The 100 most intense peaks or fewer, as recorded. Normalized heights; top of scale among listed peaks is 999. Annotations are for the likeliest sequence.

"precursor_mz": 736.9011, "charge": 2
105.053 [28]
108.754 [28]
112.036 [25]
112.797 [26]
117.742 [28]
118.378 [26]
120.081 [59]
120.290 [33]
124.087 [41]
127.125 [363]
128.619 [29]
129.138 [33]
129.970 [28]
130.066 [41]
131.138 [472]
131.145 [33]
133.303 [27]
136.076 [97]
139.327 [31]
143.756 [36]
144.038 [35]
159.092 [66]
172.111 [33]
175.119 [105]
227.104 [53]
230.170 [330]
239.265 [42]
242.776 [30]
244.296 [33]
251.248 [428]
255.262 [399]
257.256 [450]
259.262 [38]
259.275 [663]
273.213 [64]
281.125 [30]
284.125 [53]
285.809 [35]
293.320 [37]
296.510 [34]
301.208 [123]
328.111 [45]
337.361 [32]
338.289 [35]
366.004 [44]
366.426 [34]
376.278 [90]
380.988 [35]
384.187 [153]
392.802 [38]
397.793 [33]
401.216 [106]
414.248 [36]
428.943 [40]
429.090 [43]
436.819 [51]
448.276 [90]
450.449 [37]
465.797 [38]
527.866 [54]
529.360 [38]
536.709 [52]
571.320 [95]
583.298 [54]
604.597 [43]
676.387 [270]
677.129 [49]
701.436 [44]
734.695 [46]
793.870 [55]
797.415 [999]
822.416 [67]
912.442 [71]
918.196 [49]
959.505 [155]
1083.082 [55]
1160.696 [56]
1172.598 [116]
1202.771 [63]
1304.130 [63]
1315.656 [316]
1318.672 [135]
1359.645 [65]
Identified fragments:
797.415 y7
131.138 reporter
127.125 reporter
230.170 whole tag
676.387 b4
959.505 b7
384.187 y3-NH3
301.208 b1
1172.598 y10
401.216 y3
175.119 y1
571.320 y5
448.276 b2
912.442 y8
273.213 a1
120.081 imm(F)
284.125 int(PEG)
129.138 reporter
131.145 reporter
Peptide matches:
1. (tmt)-AFIDPEGLPER - very strong, 99%
PTMs: a TMT 6/10/11-plex tag on the N-terminus; Calculated mass: 1471.7874 Da; Precursor mass error: +0.2 ppm; Intensity explained: 43%; Cleavages seen: 8 of 10; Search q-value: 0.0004; Protein: Glutamate carboxypeptidase 2 (MGAL_10B071643, A0A8B6F005); Protein positions: 719-729; Organism: Mytilus galloprovincialis; Precursor neutral mass: 1471.788 Da

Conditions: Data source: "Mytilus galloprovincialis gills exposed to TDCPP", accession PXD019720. Sampled organism(s): Mytilus galloprovincialis. The sample: run type: fraction series; material: gills; mixed conditions: control, solvent control (acetone) and TDCPP 10 µg/L at 7 and 28 days; extract: high pH reversed-phase peptide fraction; fraction: fraction 3. Cleavage enzyme: trypsin. The instrument in this experiment was LTQ Orbitrap Elite.